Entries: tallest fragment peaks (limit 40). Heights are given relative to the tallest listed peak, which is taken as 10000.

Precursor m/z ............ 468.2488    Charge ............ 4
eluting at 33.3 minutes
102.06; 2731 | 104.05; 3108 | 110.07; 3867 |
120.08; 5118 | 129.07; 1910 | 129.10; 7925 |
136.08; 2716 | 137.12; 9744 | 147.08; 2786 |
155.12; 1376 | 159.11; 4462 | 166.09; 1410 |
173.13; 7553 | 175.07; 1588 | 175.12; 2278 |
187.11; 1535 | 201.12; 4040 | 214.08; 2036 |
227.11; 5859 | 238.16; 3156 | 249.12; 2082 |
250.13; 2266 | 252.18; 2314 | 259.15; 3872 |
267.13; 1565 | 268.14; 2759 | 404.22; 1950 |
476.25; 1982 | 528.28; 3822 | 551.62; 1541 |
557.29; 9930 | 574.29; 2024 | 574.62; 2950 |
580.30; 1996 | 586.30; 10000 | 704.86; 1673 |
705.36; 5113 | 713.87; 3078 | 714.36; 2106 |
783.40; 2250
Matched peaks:
586.30 y15+++
557.29 y14+++
173.13 a2
705.36 y11-NH3++
159.11 VS-CO internal
201.12 b2
259.15 y3++
110.07 H immonium
528.28 y13+++
713.87 y11++
147.08 SS-CO internal
102.06 E immonium
175.12 y1
783.40 y13-NH3++
476.25 y11+++
404.22 y9+++
704.86 y11-H2O++
175.07 SS internal
187.11 VS internal
Best candidate: LSSGVSEIRHTADRWR 90%
Modifications: none
Cleavages seen: 7 of 15
From protein: Heat shock protein beta-1 (HSPB1, P04792)
Location: 81-96
Organism: Homo sapiens

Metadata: Material from Homo sapiens was analysed. The sample: strain: MCF-7; material: cell lysate; method: SILAC, Q Exactive; silac pair: MCF-7 vs MCF-7 control. Fragmentation used: HCD.